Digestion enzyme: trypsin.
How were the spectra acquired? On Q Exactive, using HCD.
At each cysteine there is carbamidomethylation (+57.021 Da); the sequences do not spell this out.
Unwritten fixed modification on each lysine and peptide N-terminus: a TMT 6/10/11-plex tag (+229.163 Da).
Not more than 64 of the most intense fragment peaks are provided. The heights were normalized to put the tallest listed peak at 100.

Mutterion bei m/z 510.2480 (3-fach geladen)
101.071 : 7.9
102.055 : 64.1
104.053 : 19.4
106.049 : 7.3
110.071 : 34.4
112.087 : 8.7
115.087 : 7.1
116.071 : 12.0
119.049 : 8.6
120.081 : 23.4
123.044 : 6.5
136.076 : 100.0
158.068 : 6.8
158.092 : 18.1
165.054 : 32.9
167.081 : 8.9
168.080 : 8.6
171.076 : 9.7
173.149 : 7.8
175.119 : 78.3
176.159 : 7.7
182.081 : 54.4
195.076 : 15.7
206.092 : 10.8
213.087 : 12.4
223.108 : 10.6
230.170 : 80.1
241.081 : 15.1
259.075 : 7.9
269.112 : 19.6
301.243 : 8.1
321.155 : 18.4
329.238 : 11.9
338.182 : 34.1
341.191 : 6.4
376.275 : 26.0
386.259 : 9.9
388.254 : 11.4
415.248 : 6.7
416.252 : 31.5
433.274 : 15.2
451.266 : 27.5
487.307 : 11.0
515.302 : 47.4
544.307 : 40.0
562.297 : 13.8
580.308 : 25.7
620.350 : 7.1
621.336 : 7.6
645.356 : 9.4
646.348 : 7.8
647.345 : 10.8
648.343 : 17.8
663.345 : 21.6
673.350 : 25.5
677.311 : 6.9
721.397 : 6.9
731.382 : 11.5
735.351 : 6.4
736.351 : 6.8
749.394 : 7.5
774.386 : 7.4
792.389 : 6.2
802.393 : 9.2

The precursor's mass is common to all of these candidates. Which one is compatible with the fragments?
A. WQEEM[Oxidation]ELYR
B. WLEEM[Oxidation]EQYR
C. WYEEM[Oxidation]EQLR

A - WQEEM[Oxidation]ELYR.

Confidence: 99%
Explained peaks:
175.119 → y1
338.182 → y2
451.266 → y3
580.308 → y4
416.252 → b1
544.307 → b2
673.350 → b3
802.393 → b4
158.092 → y1-NH3
321.155 → y2-NH3
562.297 → y4-H2O
663.345 → y5-CH4SO
792.389 → y6-CH4SO
388.254 → a1
645.356 → a3
101.071 → immonium Q
102.055 → immonium E
104.053 → immonium M
112.087 → immonium R-NH3
136.076 → immonium Y
230.170 → tag ion